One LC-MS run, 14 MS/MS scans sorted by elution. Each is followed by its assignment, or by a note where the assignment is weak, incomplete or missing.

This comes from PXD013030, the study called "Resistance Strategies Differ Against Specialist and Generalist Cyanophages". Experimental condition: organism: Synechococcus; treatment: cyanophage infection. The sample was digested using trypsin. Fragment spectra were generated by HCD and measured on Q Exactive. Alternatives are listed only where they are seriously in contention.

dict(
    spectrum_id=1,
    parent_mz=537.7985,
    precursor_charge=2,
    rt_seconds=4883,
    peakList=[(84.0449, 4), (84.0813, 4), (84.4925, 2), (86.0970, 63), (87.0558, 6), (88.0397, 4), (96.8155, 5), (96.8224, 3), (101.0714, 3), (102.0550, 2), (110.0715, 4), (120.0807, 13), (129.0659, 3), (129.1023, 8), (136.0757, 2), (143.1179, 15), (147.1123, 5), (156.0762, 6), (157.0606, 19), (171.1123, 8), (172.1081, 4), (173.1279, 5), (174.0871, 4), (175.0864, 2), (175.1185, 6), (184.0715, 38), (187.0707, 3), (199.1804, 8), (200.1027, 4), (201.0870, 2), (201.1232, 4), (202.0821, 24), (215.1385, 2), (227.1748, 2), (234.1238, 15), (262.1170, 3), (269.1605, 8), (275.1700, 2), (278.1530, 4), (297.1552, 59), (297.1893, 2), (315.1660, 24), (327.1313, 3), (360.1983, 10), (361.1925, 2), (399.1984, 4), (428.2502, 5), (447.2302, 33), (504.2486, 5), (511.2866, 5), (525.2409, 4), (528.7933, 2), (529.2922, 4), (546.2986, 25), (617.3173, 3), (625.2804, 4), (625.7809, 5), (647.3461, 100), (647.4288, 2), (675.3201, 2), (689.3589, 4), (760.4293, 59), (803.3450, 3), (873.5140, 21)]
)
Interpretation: [Carbamidomethyl]-GSLITVSGGAR, 0.70
Assignments: [(86.0970, "L/I immonium"), (87.0558, "a1"), (101.0714, "int GA-CO"), (129.0659, "int GA"), (173.1279, "int SL-CO"), (174.0871, "a2"), (175.1185, "y1"), (184.0715, "b2-H2O"), (199.1804, "int LI-CO"), (201.1232, "int SL"), (202.0821, "b2"), (215.1385, "int IT"), (227.1748, "int LI"), (297.1552, "b3-H2O"), (315.1660, "b3"), (360.1983, "y4"), (428.2502, "b4"), (447.2302, "y5"), (511.2866, "b5-H2O"), (528.7933, "parent-H2O^2"), (529.2922, "b5"), (546.2986, "y6"), (647.3461, "y7"), (760.4293, "y8"), (873.5140, "y9")]

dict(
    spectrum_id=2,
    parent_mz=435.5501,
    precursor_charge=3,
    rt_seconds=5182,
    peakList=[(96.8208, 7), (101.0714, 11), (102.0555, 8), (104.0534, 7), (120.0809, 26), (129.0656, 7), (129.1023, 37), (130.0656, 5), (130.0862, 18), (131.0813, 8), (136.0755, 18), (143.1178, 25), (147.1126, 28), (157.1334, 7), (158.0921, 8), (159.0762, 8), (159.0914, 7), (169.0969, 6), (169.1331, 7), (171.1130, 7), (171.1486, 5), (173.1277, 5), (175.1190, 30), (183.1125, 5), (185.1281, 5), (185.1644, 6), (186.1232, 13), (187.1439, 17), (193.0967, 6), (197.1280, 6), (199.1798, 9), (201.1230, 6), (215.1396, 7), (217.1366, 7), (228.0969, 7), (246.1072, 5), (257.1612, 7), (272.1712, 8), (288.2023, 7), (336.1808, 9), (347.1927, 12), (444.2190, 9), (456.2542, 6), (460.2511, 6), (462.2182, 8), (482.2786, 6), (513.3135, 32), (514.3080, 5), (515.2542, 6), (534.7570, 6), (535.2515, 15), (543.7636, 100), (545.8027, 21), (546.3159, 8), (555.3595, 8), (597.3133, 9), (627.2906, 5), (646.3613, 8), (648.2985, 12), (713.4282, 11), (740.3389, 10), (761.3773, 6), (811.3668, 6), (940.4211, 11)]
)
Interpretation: [Carbamidomethyl]-IGANMIWDAEK, 0.50; else IGANM[Carbamidomethyl]IWDAEK, 0.15
The doubt is over which residue is modified.
Assignments (top candidate): [(102.0555, "E immonium"), (104.0534, "M immonium"), (129.1023, "y1-H2O"), (130.0656, "y2-NH3^2"), (130.0862, "y1-NH3"), (143.1178, "a1"), (147.1126, "y1"), (159.0914, "W immonium"), (171.1130, "b1"), (347.1927, "y3"), (462.2182, "y4"), (648.2985, "y5"), (761.3773, "y6")]

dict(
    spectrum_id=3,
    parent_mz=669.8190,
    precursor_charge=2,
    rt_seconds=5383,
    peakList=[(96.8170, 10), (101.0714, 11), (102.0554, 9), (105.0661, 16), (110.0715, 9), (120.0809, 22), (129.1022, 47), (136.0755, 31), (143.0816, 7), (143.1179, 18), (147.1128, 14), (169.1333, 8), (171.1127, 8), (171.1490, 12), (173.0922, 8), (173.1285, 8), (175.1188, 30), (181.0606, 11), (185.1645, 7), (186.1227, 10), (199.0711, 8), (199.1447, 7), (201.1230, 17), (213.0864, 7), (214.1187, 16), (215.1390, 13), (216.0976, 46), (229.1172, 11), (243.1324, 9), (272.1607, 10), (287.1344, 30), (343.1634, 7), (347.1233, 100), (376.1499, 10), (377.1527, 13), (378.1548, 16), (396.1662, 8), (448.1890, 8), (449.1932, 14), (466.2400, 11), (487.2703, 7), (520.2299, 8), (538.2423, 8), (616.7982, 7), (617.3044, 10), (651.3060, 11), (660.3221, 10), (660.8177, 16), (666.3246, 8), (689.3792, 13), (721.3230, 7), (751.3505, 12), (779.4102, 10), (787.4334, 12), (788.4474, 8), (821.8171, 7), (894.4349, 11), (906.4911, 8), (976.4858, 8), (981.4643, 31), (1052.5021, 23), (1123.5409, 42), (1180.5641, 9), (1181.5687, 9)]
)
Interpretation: SQAASDLM[Dioxidation]QSIR, 0.85
Theoretical neutral mass: 1337.6245 Da
Precursor error: -0.8 ppm
Bonds covered: 7 of 11
Assignments: [(101.0714, "Q immonium"), (175.1188, "y1"), (199.0711, "b2-NH3"), (216.0976, "b2"), (287.1344, "b3"), (660.8177, "parent-H2O^2"), (666.3246, "y5"), (779.4102, "y6"), (894.4349, "y7"), (981.4643, "y8"), (1052.5021, "y9"), (1123.5409, "y10")]

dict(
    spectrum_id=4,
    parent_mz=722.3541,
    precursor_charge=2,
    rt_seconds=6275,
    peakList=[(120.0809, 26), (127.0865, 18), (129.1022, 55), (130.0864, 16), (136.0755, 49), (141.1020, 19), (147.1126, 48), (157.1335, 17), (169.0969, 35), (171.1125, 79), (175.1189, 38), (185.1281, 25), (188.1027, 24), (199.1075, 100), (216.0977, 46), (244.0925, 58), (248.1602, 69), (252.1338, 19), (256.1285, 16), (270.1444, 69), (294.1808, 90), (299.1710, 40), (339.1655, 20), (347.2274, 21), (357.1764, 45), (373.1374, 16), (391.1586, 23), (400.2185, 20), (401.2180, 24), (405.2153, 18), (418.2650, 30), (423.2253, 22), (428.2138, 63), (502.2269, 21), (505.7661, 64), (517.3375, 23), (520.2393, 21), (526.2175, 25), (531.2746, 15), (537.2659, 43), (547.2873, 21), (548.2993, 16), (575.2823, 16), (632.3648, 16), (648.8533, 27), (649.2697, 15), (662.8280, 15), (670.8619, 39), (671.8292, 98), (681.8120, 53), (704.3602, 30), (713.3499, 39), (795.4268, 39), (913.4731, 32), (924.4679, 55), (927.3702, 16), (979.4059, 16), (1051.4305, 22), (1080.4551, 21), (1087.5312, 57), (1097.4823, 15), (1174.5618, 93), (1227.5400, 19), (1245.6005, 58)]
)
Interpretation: TPASYEYN[Deamidated]VAVTK, 0.99
Theoretical neutral mass: 1442.6929 Da
Precursor error: +0.5 ppm
Bonds covered: 12 of 12
Assignments: [(129.1022, "y1-H2O"), (130.0864, "y1-NH3"), (136.0755, "Y immonium"), (141.1020, "int PA-CO"), (147.1126, "y1"), (169.0969, "int PA"), (171.1125, "a2"), (199.1075, "b2"), (248.1602, "y2"), (252.1338, "b3-H2O"), (256.1285, "int PAS"), (270.1444, "b3"), (339.1655, "b4-H2O"), (347.2274, "y3"), (357.1764, "b4"), (418.2650, "y4"), (502.2269, "b5-H2O"), (517.3375, "y5"), (520.2393, "b5"), (632.3648, "y6"), (662.8280, "y12-H2O^2"), (671.8292, "y12^2"), (713.3499, "parent-H2O^2"), (795.4268, "y7"), (924.4679, "y8"), (927.3702, "b8"), (1080.4551, "b10-NH3"), (1087.5312, "y9"), (1097.4823, "b10"), (1174.5618, "y10"), (1245.6005, "y11")]

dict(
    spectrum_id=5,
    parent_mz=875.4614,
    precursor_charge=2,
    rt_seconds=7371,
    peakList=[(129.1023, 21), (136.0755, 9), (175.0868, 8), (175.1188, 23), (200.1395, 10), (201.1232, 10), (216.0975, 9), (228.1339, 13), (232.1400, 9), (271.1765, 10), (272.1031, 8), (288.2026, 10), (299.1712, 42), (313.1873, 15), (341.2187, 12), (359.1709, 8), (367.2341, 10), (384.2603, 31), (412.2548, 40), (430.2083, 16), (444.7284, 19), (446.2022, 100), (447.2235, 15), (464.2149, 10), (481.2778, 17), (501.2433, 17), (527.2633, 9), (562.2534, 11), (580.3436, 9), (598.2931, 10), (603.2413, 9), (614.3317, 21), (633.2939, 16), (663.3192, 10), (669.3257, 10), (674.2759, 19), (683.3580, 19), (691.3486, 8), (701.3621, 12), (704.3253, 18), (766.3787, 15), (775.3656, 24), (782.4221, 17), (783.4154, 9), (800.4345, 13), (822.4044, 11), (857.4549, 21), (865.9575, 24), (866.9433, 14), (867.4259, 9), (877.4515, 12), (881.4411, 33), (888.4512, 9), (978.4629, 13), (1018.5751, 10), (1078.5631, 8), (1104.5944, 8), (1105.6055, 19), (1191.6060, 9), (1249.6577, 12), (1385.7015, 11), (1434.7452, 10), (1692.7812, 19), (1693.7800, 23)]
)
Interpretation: KSVGNANSLTINWTSR via the M+2 peak, 0.85
Theoretical neutral mass: 1746.9013 Da
Bonds covered: 5 of 15
Assignments: [(175.1188, "y1"), (663.3192, "y5"), (877.4515, "y7"), (1191.6060, "y10"), (1385.7015, "b13")]

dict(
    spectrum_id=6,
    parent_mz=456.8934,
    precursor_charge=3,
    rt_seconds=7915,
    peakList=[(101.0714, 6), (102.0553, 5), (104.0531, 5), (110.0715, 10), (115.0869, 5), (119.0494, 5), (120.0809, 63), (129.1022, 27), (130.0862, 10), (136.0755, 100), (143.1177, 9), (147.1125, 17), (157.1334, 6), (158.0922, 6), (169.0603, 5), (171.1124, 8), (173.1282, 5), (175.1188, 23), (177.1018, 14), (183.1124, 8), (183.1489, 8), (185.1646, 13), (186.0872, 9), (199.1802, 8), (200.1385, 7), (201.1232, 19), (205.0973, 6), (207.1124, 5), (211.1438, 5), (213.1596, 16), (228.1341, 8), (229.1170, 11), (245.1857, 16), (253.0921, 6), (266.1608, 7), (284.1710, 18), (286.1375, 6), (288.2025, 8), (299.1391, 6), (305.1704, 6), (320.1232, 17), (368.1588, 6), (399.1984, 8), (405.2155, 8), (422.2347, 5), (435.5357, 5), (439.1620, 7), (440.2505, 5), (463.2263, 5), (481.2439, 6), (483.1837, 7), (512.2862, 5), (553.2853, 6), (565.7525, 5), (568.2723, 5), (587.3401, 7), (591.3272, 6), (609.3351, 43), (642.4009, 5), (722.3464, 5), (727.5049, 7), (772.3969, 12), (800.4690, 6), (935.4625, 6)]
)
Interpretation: LDGFYYPIDHK via the M+1 peak, 0.99
Theoretical neutral mass: 1366.6558 Da
Bonds covered: 9 of 10
Assignments: [(110.0715, "H immonium"), (120.0809, "F immonium"), (129.1022, "y1-H2O"), (130.0862, "y1-NH3"), (136.0755, "Y immonium"), (147.1125, "y1"), (177.1018, "int GF-CO"), (183.1489, "int PI-CO"), (201.1232, "a2"), (205.0973, "int GF"), (211.1438, "int PI"), (229.1170, "b2"), (253.0921, "int DH"), (266.1608, "y2-H2O"), (284.1710, "y2"), (286.1375, "b3"), (305.1704, "y5^2"), (320.1232, "int DGF"), (368.1588, "int GFY"), (399.1984, "y3"), (463.2263, "int PIDH"), (483.1837, "int DGFY"), (512.2862, "y4"), (591.3272, "y5-H2O"), (609.3351, "y5"), (772.3969, "y6"), (935.4625, "y7")]

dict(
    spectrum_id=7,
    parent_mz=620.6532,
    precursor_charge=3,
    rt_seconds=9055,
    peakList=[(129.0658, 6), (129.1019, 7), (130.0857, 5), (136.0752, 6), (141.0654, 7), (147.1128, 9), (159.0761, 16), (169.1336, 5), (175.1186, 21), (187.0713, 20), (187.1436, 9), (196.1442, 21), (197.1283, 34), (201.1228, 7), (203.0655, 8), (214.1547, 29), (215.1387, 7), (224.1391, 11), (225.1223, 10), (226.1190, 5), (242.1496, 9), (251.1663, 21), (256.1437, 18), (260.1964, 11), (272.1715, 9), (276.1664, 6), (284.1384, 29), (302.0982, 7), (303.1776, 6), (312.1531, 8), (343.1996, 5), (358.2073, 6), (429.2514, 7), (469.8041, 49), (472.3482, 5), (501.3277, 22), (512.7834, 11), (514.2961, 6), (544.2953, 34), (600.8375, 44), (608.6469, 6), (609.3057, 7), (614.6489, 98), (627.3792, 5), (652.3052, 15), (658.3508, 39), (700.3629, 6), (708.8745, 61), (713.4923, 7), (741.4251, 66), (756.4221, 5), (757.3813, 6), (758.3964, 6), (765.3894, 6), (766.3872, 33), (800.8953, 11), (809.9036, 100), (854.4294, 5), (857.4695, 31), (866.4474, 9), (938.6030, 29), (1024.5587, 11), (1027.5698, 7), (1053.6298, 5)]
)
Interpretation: QLSDTDITEQIN[Deamidated]GLRR, 0.95
Theoretical neutral mass: 1858.9385 Da
Precursor error: -0.4 ppm
Bonds covered: 10 of 15
Assignments: [(175.1186, "y1"), (187.1436, "int IT-CO"), (197.1283, "int IT-H2O"), (201.1228, "int LS"), (203.0655, "int SD"), (214.1547, "a2"), (215.1387, "int IT"), (224.1391, "b2-H2O"), (225.1223, "b2-NH3"), (242.1496, "b2"), (251.1663, "y4^2"), (312.1531, "b3-NH3"), (429.2514, "y7^2"), (501.3277, "y4"), (544.2953, "y9^2"), (600.8375, "y10^2"), (614.6489, "parent-H2O^3"), (658.3508, "y11^2"), (700.3629, "y12-NH3^2"), (708.8745, "y12^2"), (757.3813, "y13-H2O^2"), (766.3872, "y13^2"), (800.8953, "y14-H2O^2"), (809.9036, "y14^2"), (866.4474, "y15^2")]

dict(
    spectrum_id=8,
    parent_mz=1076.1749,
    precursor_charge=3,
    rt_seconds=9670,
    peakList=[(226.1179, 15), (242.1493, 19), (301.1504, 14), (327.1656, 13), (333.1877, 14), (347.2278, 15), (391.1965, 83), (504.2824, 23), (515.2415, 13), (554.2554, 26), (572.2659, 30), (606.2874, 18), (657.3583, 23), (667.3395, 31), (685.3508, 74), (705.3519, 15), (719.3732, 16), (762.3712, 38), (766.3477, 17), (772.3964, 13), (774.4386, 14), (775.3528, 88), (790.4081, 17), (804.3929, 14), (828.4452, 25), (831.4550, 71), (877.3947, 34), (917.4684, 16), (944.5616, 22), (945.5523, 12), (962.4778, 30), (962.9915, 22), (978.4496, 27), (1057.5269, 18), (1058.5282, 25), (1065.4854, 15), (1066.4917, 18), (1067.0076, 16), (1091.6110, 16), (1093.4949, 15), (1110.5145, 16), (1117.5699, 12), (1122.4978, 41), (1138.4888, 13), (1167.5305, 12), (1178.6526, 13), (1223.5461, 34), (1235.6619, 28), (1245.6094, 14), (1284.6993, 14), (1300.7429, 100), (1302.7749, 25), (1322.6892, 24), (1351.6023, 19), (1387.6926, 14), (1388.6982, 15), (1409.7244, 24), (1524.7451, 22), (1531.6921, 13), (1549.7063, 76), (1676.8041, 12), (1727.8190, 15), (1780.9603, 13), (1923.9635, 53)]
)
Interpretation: TAQAYALANGLGIQDGMPTGATGSTN[Deamidated]GGSVEASR via the M+2 peak, 0.90
Theoretical neutral mass: 3223.5051 Da
Bonds covered: 14 of 33
Assignments: [(301.1504, "b3"), (327.1656, "int PTGA"), (333.1877, "y3"), (606.2874, "b6"), (705.3519, "y7"), (719.3732, "b7"), (762.3712, "y8"), (766.3477, "y17-H2O^2"), (772.3964, "b8-H2O"), (775.3528, "y17^2"), (790.4081, "b8"), (877.3947, "y9"), (978.4496, "y10"), (1057.5269, "b11-NH3"), (1058.5282, "b11-NH3 isotope"), (1065.4854, "y11"), (1066.4917, "y11 isotope"), (1122.4978, "y12"), (1223.5461, "y13"), (1351.6023, "y15"), (1531.6921, "y17-H2O"), (1549.7063, "y17")]

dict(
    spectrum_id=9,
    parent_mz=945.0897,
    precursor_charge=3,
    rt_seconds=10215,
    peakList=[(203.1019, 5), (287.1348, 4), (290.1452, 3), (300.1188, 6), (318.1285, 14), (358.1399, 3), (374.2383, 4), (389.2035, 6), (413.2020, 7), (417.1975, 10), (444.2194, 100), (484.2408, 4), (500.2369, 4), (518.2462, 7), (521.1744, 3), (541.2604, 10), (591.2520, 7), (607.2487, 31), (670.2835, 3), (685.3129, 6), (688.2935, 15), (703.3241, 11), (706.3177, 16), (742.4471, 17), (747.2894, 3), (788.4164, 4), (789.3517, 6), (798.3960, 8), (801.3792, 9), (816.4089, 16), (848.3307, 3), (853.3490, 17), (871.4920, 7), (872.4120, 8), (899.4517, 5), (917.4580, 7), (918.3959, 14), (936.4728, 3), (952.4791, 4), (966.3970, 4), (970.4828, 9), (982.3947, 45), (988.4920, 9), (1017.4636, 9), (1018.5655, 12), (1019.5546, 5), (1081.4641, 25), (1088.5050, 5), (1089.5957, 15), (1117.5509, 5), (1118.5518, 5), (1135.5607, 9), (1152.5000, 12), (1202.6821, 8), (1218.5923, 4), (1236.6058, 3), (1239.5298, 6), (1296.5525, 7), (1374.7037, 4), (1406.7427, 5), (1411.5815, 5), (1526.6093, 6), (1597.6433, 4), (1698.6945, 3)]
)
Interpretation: TTDVTGQITAFTADDGSAVEM[Oxidation]VM[Dioxidation]PGDR, 0.90
Theoretical neutral mass: 2832.2430 Da
Precursor error: +1.5 ppm
Bonds covered: 22 of 26
Assignments: [(203.1019, "b2"), (287.1348, "int TGQ"), (290.1452, "y2"), (300.1188, "b3-H2O"), (318.1285, "b3"), (389.2035, "a4"), (417.1975, "b4"), (444.2194, "y4"), (500.2369, "b5-H2O"), (518.2462, "b5"), (607.2487, "y5"), (685.3129, "b7-H2O"), (703.3241, "b7"), (706.3177, "y6"), (788.4164, "a8"), (789.3517, "y7-CH4SO"), (798.3960, "b8-H2O"), (816.4089, "b8"), (853.3490, "y7"), (899.4517, "b9-H2O"), (917.4580, "b9"), (918.3959, "y8-CH4SO"), (970.4828, "b10-H2O"), (982.3947, "y8"), (988.4920, "b10"), (1017.4636, "y9-CH4SO"), (1081.4641, "y9"), (1088.5050, "y10-CH4SO"), (1117.5509, "b11-H2O"), (1118.5518, "b11-H2O isotope"), (1135.5607, "b11"), (1152.5000, "y10"), (1218.5923, "b12-H2O"), (1236.6058, "b12"), (1239.5298, "y11"), (1296.5525, "y12"), (1411.5815, "y13"), (1526.6093, "y14"), (1597.6433, "y15"), (1698.6945, "y16")]

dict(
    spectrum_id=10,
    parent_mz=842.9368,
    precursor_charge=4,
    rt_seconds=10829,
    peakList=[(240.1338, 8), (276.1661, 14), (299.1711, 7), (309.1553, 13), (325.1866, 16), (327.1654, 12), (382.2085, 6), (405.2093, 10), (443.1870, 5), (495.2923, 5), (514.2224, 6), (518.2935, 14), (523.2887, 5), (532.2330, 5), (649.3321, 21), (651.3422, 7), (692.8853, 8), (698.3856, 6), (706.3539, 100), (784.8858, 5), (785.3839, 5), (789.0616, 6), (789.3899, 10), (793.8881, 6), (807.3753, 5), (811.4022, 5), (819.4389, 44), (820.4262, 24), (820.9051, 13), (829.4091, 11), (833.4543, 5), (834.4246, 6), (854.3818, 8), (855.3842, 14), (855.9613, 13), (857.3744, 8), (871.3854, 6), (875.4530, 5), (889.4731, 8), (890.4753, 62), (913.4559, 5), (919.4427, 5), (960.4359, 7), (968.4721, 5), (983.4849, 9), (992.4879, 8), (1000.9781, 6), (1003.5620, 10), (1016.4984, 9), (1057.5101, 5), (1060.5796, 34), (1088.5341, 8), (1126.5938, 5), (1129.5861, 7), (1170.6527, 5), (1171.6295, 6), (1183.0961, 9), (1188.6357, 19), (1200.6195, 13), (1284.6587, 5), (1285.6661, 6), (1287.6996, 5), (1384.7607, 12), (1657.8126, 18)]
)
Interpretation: SAASGSAGGGSVAKPVSNTAPAASPVQGIALGMIETR via the M+1 peak, 0.99
Theoretical neutral mass: 3366.7202 Da
Bonds covered: 19 of 36
Assignments: [(240.1338, "int APA"), (276.1661, "y2"), (299.1711, "int QGI"), (325.1866, "int PVQ"), (327.1654, "int PAAS"), (382.2085, "int PVQG"), (405.2093, "y3"), (443.1870, "b6-H2O"), (495.2923, "int PVQGI"), (514.2224, "b7-H2O"), (518.2935, "y4"), (523.2887, "int PAASPV"), (532.2330, "b7"), (649.3321, "y5"), (692.8853, "y13^2"), (706.3539, "y6"), (784.8858, "b19-H2O^2"), (785.3839, "b19-NH3^2"), (793.8881, "b19^2"), (819.4389, "y7"), (820.9051, "b20-NH3^2"), (829.4091, "b20^2"), (855.9613, "y17^2"), (871.3854, "b12-H2O"), (890.4753, "y8"), (913.4559, "b22^2"), (960.4359, "b13"), (983.4849, "b24-H2O^2"), (992.4879, "b24^2"), (1003.5620, "y9"), (1060.5796, "y10"), (1088.5341, "b14"), (1183.0961, "b28^2"), (1188.6357, "y11"), (1284.6587, "b16"), (1285.6661, "b16 isotope"), (1287.6996, "y12"), (1384.7607, "y13"), (1657.8126, "b20")]

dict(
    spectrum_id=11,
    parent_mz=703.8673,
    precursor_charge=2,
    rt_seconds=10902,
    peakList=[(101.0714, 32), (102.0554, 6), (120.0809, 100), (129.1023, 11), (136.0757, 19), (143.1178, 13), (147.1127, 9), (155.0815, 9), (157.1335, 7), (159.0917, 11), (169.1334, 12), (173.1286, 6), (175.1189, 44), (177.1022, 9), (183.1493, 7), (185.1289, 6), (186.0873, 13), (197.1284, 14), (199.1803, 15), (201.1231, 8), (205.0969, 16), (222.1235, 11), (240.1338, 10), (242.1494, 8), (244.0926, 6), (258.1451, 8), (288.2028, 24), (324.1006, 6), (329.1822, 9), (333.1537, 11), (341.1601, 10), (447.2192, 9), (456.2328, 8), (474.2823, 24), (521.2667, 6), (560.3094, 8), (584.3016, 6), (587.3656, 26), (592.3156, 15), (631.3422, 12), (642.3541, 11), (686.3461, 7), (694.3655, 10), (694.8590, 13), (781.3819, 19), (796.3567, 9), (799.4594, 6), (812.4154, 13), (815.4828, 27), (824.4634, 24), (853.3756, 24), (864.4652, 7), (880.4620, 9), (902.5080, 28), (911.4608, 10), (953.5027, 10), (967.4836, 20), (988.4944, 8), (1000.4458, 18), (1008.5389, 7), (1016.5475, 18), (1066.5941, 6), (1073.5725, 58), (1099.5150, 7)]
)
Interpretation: FGQGNSLDLWIR via the M+1 peak, 0.99
Theoretical neutral mass: 1404.7150 Da
Bonds covered: 9 of 11
Assignments: [(101.0714, "Q immonium"), (120.0809, "F immonium"), (159.0917, "W immonium"), (173.1286, "int SL-CO"), (175.1189, "y1"), (177.1022, "a2"), (186.0873, "int GQ"), (201.1231, "int SL"), (205.0969, "b2"), (288.2028, "y2"), (333.1537, "b3"), (474.2823, "y3"), (587.3656, "y4"), (592.3156, "y10-H2O^2"), (694.3655, "parent-H2O^2"), (815.4828, "y6"), (902.5080, "y7"), (1016.5475, "y8"), (1073.5725, "y9")]

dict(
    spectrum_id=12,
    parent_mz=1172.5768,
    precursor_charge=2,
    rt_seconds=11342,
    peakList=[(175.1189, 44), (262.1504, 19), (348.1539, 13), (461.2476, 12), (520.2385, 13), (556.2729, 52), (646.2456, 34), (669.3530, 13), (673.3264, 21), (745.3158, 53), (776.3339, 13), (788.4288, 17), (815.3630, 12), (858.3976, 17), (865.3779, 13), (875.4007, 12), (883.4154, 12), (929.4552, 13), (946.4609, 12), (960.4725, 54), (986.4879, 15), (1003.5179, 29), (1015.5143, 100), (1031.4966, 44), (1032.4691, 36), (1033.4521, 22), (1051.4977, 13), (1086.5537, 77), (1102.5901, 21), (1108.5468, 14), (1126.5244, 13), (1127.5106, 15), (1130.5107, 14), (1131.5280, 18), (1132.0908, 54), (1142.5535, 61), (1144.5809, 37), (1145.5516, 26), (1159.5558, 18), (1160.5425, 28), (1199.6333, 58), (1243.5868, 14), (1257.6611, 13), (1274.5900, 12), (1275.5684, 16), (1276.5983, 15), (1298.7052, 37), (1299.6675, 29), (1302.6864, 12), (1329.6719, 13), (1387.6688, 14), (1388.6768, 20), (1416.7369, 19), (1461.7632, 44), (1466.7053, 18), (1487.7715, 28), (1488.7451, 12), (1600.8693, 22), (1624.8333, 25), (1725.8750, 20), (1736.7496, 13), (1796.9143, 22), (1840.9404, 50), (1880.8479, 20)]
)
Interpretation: FN[Deamidated]DGIATYYVIAPSEASANLAR, 0.85
Theoretical neutral mass: 2343.1383 Da
Precursor error: +0.3 ppm
Bonds covered: 9 of 21
Assignments: [(175.1189, "y1"), (865.3779, "b8-H2O"), (1015.5143, "y10"), (1086.5537, "y11"), (1127.5106, "b10-H2O"), (1199.6333, "y12"), (1298.7052, "y13"), (1461.7632, "y14"), (1624.8333, "y15"), (1725.8750, "y16"), (1796.9143, "y17")]

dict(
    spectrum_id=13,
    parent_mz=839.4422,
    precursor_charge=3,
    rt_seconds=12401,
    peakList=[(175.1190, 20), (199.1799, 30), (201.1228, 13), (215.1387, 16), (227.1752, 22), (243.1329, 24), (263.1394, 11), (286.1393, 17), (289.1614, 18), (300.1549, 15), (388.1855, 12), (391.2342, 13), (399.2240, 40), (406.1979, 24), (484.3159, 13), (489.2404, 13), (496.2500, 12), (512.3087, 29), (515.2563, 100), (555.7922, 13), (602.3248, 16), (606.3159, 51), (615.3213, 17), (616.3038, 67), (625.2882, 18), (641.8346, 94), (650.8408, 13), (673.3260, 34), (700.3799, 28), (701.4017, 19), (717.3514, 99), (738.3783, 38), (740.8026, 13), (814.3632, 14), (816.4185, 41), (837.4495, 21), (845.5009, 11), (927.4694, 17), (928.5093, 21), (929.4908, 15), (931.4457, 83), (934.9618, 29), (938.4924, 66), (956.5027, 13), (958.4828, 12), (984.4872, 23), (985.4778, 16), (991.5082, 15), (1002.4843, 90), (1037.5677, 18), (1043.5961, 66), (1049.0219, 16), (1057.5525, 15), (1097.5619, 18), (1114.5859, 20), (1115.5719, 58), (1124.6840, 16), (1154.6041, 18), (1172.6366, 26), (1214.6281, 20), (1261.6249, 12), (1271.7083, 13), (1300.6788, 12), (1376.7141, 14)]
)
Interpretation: IIDGISGGTAATATAVLADVTTPENR via the M+2 peak, 0.99
Theoretical neutral mass: 2513.2973 Da
Bonds covered: 16 of 25
Assignments: [(175.1190, "y1"), (199.1799, "a2"), (201.1228, "int IS"), (227.1752, "b2"), (286.1393, "int IDG"), (289.1614, "y2"), (300.1549, "int LAD"), (399.2240, "b4"), (484.3159, "a5"), (512.3087, "b5"), (515.2563, "y4"), (616.3038, "y5"), (717.3514, "y6"), (816.4185, "y7"), (928.5093, "a11"), (931.4457, "y8"), (938.4924, "b11-H2O"), (956.5027, "b11"), (958.4828, "y20^2"), (1002.4843, "y9"), (1057.5525, "b12"), (1097.5619, "y10-H2O"), (1115.5719, "y10"), (1214.6281, "y11"), (1300.6788, "b15")]

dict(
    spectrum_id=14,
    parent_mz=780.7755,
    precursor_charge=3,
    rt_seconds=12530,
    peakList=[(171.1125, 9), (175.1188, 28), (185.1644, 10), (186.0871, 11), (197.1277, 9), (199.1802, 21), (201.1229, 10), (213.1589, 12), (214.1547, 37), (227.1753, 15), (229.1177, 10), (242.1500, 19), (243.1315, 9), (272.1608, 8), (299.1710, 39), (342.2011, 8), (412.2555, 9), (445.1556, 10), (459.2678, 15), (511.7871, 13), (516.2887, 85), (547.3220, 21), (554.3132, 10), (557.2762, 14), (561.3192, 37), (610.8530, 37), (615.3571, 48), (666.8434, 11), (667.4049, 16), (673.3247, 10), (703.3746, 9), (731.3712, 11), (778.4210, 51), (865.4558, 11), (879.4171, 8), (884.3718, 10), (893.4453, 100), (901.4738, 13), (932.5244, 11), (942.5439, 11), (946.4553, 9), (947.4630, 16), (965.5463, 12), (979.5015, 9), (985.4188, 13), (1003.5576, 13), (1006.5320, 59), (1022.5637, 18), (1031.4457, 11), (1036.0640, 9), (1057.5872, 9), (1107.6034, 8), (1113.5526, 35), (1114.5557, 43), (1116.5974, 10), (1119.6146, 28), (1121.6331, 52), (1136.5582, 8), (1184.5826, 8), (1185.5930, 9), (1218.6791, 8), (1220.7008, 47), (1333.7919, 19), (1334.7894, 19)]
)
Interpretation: LLEQRPLDGVVLIDYVGANVR via the M+1 peak, 0.99
Theoretical neutral mass: 2338.3009 Da
Bonds covered: 12 of 20
Assignments: [(175.1188, "y1"), (185.1644, "int VL-CO"), (186.0871, "int AN"), (199.1802, "a2"), (201.1229, "int LD-CO"), (213.1589, "int VL"), (227.1753, "b2"), (229.1177, "int LD"), (342.2011, "int LID"), (459.2678, "y4"), (511.7871, "b9^2"), (516.2887, "y5"), (561.3192, "b10^2"), (610.8530, "b11^2"), (615.3571, "y6"), (778.4210, "y7"), (893.4453, "y8"), (965.5463, "b8"), (1006.5320, "y9"), (1022.5637, "b9"), (1119.6146, "y10"), (1121.6331, "b10"), (1218.6791, "y11"), (1220.7008, "b11"), (1333.7919, "b12"), (1334.7894, "b12 isotope")]